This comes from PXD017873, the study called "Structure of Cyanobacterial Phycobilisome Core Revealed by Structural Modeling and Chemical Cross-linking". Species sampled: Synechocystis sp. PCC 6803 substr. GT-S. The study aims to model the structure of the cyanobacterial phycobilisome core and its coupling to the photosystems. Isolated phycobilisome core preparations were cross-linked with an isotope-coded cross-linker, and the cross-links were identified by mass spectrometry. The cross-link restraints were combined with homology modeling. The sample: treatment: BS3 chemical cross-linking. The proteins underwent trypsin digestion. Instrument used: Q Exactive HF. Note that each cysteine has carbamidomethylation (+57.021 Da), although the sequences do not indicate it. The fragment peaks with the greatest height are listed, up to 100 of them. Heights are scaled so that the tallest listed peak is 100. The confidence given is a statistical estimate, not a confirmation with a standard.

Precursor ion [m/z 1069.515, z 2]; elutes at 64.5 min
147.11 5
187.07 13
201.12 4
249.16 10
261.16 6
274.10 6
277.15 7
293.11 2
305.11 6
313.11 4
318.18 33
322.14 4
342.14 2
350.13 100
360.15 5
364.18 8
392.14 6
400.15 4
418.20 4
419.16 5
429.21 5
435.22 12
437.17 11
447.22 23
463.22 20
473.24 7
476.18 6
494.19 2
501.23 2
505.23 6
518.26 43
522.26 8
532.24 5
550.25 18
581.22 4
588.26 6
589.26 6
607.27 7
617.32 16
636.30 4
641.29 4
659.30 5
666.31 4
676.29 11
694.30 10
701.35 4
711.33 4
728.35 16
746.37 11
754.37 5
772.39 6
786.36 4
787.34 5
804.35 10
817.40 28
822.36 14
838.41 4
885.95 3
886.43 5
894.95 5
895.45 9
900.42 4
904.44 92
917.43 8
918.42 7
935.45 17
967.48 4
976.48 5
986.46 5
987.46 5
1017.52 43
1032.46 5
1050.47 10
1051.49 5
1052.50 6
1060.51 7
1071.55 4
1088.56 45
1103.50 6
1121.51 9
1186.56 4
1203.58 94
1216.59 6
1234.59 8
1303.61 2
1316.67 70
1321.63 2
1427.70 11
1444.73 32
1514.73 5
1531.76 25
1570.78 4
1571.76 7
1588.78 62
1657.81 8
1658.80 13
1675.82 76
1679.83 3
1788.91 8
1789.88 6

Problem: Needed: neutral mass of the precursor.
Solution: The expression (m/z − 1.00728) × 2 evaluates to 2137.015 Da.

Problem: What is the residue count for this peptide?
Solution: 21 amino acid residues.

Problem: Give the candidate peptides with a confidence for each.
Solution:
1. GEYLSGSQLDALSAT[Formyl]VAEGNK - probable

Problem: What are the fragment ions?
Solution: 147.11 -> y1; 261.16 -> y2; 318.18 -> y3; 447.22 -> y4; 518.26 -> y5; 617.32 -> y6; 746.37 -> y7; 817.40 -> y8; 904.44 -> y9; 1017.52 -> y10; 1088.56 -> y11; 1203.58 -> y12; 1316.67 -> y13; 1444.73 -> y14; 1531.76 -> y15; 1588.78 -> y16; 1675.82 -> y17; 838.41 -> y17^2+; 1788.91 -> y18; 894.95 -> y18^2+; 976.48 -> y19^2+; 187.07 -> b2; 350.13 -> b3; 463.22 -> b4; 550.25 -> b5; 607.27 -> b6; 694.30 -> b7; 822.36 -> b8; 935.45 -> b9; 1050.47 -> b10; 1121.51 -> b11; 1234.59 -> b12; 1321.63 -> b13; 429.21 -> y4-H2O; 501.23 -> y5-NH3; 728.35 -> y7-H2O; 886.43 -> y9-H2O; 1186.56 -> y12-NH3; 1427.70 -> y14-NH3; 1514.73 -> y15-NH3; 1570.78 -> y16-H2O; 1571.76 -> y16-NH3; 1657.81 -> y17-H2O; 1658.80 -> y17-NH3; 885.95 -> y18-H2O^2+; 967.48 -> y19-H2O^2+; 532.24 -> b5-H2O; 589.26 -> b6-H2O; 676.29 -> b7-H2O; 804.35 -> b8-H2O; 917.43 -> b9-H2O; 918.42 -> b9-NH3; 1032.46 -> b10-H2O; 1103.50 -> b11-H2O; 1216.59 -> b12-H2O; 1303.61 -> b13-H2O; 322.14 -> a3; 435.22 -> a4; 522.26 -> a5; 666.31 -> a7; 1060.51 -> p-H2O^2+; 201.12 -> LS internal; 249.16 -> YL-CO internal; 277.15 -> YL internal; 293.11 -> EY internal; 360.15 -> SGSQ internal; 364.18 -> YLS internal; 895.45 -> y18^2+ 13C

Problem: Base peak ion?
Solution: m/z 350.13 is b3: the first 3 residues (GEY), charge 1+.

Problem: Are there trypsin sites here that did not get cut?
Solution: None.

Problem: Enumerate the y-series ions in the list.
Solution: y1, y2, y3, y4, y5, y6, y7, y8, y9, y10, y11, y12, y13, y14, y15, y16, y17, y18 and y19.